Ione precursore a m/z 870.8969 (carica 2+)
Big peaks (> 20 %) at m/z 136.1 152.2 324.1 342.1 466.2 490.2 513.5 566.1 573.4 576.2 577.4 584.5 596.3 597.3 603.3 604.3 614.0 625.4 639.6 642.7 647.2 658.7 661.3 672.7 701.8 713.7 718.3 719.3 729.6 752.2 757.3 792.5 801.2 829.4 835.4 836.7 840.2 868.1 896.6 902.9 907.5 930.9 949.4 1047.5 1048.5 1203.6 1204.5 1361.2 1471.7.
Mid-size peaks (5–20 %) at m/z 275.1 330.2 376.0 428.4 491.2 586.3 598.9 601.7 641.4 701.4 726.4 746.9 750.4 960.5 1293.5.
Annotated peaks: 376.0 -> y3+, 490.2 -> y4+, 603.3 -> y5+, 718.3 -> y6+, 960.5 -> y8+, 1047.5 -> y9+, 1203.6 -> y11+, 586.3 -> y5-NH3+, 701.4 -> y6-NH3+, 829.4 -> y7-NH3+, 136.1 -> immonium Y, 1048.5 -> y9+ isotope, 1204.5 -> y11+ isotope
Hits:
1. LTYC[+57.0215]GVSNQDINNDK 0.99
Modified residues: carbamidomethylation on C4
Precursor error: +0.4 ppm
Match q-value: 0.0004
Species: Trichodesmium erythraeum
Order not fixed by the main ion series: L1-C4, G5-V6, N8-Q9, N13-K15

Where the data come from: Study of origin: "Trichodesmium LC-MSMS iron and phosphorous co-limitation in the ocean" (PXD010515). The sample under study is from Trichodesmium erythraeum IMS101. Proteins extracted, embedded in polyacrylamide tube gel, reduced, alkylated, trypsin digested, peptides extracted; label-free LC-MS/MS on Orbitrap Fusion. The peptides result from digestion with trypsin. MS used: Orbitrap Fusion. Fragment masses are of low resolution, good to about 0.5 m/z.